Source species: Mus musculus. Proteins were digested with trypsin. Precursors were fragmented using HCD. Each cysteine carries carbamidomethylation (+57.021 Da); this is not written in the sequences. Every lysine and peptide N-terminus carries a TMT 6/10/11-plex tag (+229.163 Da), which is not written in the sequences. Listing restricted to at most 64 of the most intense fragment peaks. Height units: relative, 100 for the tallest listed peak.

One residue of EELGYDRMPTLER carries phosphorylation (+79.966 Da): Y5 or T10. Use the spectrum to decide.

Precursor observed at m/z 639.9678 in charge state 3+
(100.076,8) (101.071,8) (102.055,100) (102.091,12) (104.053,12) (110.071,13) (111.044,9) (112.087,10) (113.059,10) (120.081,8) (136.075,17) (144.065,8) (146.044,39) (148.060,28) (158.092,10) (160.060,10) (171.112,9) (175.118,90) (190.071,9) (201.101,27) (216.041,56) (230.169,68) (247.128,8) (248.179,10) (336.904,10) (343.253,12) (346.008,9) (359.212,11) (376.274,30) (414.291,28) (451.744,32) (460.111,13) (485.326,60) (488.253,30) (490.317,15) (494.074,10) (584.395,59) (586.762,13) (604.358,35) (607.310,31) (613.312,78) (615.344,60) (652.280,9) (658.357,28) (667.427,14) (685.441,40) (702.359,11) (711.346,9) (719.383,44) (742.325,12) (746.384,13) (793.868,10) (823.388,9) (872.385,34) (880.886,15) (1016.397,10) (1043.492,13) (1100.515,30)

Modification at Y5 explains y7²⁺ at 451.744, b7²⁺ at 586.762 and y5 at 615.344; modification at T10 does not. The site is Y5, that is, EELGY[Phospho]DRMPTLER.

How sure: very high, 99%
Peak annotations:
102.055: Imm-E
104.053: Imm-M
112.087: Imm-R-NH3
136.075: Imm-Y
158.092: y1-NH3
175.118: y1
216.041: Imm-Y(ph)
230.169: whole tag
359.212: b1
451.744: y7²⁺
488.253: b2
586.762: b7²⁺
607.310: precursor-H3PO4³⁺
615.344: y5
652.280: b8²⁺
658.357: b4
742.325: b10-H2O²⁺
746.384: y6
872.385: b12²⁺